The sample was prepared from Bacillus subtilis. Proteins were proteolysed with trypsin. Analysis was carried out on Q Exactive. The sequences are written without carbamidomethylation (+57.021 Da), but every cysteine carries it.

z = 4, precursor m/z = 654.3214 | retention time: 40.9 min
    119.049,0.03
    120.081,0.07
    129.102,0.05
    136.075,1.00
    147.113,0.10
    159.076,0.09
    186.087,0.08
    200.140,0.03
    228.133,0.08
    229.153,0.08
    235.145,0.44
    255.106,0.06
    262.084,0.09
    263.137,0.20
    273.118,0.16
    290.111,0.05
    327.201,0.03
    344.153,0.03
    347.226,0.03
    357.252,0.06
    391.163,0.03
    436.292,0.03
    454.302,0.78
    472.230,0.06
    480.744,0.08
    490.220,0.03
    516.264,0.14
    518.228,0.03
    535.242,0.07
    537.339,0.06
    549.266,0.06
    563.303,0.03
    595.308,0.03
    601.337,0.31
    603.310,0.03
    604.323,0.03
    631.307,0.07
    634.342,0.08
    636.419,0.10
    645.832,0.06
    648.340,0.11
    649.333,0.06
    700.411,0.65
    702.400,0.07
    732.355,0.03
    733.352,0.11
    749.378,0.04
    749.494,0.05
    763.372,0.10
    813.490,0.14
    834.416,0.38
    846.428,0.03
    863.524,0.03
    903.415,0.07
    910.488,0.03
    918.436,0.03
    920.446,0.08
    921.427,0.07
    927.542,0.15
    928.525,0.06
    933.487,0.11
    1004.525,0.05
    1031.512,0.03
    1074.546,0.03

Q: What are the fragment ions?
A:
147.11	y1
357.25	y3
454.30	y4
601.34	y5
700.41	y6
813.49	y7
927.54	y8
263.14	b2
535.24	b5
648.34	b6
749.38	b7
920.45	b9
129.10	y1-H2O
436.29	y4-H2O
537.34	y5-CH4SO
749.49	y7-CH4SO
1031.51	y19-H2O++
518.23	b5-NH3
631.31	b6-NH3
732.36	b7-NH3
903.42	b9-NH3
235.15	a2
159.08	int GT
186.09	int AN
200.14	int NL-CO
228.13	int NL
255.11	int GTN-H2O
262.08	int NM[Oxidation]
273.12	int GTN
327.20	int NLV
344.15	int ANSA
136.08	Y immonium

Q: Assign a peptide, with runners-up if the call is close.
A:
1. VYGTNLTGNYANSANM[Oxidation]NLVM[Oxidation]PPIK, probability 99%

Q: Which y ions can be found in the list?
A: y1, y3, y4, y5, y6, y7 and y8.

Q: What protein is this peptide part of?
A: Bacillopeptidase F (bpr, P16397), residues 676 to 699.